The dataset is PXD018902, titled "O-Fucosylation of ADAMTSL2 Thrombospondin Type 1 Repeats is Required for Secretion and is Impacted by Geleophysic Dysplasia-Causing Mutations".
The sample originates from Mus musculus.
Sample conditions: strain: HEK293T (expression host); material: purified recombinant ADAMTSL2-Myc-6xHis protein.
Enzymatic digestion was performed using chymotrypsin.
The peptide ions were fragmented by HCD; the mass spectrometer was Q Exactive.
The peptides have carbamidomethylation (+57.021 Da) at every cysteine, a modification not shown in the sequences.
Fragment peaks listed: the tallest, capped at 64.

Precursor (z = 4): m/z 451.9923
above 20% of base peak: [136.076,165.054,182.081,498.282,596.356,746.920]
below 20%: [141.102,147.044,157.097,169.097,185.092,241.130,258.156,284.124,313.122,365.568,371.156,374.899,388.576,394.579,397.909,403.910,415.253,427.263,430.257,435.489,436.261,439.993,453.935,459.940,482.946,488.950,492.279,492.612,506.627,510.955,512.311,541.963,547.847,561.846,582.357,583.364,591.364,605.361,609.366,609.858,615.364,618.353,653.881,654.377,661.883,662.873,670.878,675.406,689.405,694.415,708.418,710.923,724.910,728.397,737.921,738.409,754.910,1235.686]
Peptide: TRPKARKQGVSPADMY, probability 0.99
Modified residues: none | Intensity explained: 71% | Backbone bonds with an ion: 8 of 15 | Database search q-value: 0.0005 | Organism: Mus musculus | Observed mass: 1803.940 Da | Cleavage: one end was not made by the enzyme | Order not shown by the fragments: T1-R2, P3-G9
Assigned peaks: 182.081 y1, 313.122 y2, 258.156 b2, 512.311 b9++, 561.846 b10++, 374.899 b10+++, 605.361 b11++, 403.910 b11+++, 436.261 b12+++, 689.405 b13++, 459.940 b13+++, 746.920 b14++, 498.282 b14+++, 541.963 b15+++, 241.130 b2-NH3, 596.356 b11-H2O++, 737.921 b14-H2O++, 738.409 b14-NH3++, 141.102 int. PA-CO, 157.097 int. GV, 169.097 int. PA, 185.092 int. SP, 284.124 int. PAD, 371.156 int. SPAD, 136.076 Imm-Y